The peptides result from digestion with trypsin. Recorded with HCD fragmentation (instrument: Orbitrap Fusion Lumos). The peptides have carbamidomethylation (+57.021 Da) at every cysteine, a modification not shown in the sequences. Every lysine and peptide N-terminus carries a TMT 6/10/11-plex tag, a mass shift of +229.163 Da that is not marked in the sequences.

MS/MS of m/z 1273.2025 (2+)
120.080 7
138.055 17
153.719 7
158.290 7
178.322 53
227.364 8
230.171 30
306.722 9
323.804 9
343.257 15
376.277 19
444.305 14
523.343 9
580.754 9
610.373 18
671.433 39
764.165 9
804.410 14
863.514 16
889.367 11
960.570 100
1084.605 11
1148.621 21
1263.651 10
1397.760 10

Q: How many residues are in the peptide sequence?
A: 20 residues.

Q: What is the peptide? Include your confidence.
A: ITINPGCVVVDGMPPGVSFK (very high)

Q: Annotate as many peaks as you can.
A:
y1+ +K 376.277
y2+ +F 523.343
y3+ +S 610.373
y6+ +PGV 863.514
y7+ +P 960.570
y9+ +GM 1148.621
y10+ +D 1263.651
b1+ +I 343.257
b2+ +T 444.305
b4+ +IN 671.433
b8+ 1084.605
b11+ +VVD 1397.760
F immonium 120.080
tag ion 230.171

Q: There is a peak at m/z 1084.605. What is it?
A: The annotation at m/z 1084.605 is b8+, which stands for the first 8 residues (ITINPGCV), charge 1+.

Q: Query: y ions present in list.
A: y1, y2, y3, y6, y7, y9 and y10.